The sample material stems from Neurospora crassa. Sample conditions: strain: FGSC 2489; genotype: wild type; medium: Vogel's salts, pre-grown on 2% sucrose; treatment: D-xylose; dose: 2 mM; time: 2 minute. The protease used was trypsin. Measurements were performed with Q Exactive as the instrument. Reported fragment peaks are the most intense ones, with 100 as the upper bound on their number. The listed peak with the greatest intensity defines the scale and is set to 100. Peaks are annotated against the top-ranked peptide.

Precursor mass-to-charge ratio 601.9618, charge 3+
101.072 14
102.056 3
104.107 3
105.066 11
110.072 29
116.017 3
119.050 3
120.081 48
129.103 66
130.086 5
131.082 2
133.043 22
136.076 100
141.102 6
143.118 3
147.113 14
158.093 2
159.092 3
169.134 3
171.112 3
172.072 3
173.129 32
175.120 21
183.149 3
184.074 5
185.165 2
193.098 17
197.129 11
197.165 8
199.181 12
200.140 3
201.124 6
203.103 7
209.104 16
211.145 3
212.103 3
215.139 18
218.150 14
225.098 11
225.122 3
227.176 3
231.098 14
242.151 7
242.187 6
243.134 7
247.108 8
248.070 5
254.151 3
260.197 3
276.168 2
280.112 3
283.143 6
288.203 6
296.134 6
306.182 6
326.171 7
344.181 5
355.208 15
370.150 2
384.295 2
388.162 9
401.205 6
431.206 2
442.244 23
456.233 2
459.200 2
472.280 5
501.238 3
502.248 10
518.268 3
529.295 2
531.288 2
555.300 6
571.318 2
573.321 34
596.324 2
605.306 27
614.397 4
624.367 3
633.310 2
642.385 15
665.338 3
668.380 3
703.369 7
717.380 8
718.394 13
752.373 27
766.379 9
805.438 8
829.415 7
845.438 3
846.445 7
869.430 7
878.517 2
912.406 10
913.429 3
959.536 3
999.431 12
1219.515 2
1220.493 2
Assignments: y1 147.113 | y2 218.150 | y3 355.208 | y4 442.244 | y5 605.306 | y6 752.373 | y7 912.406 | y8 999.431 | y10 1219.515 | b2 242.187 | b4 472.280 | b6 642.385 | b7 805.438 | y1-H2O 129.103 | y1-NH3 130.086 | y2-H2O 200.140 | y2-NH3 201.124 | b6-H2O 624.367 | int(SHA) 296.134 | int(ITE-H2O) 326.171 | int(ITE) 344.181 | int(YSH-H2O) 370.150 | int(YSH) 388.162 | int(TELG) 401.205 | int(YSHA) 459.200 | imm E 102.056 | imm H 110.072 | imm F 120.081 | imm C(cam) 133.043 | imm Y 136.076
Putative IDs: {"KITELGYSC[Carbamidomethyl]FYSHAK": "99%"}
Modifications: carbamidomethylation on C9
Molecular formula: C82H122N20O24S
Calculated mass: 1802.8662 Da
Share of listed intensity explained: 52%
Cleavages seen: 12 of 14
Source protein: ATP-dependent RNA helicase dhh1 (drh-10, Q7S5D9)
Position in protein: 301-315
Protein's organism: Neurospora crassa
Measured neutral mass: 1802.864 Da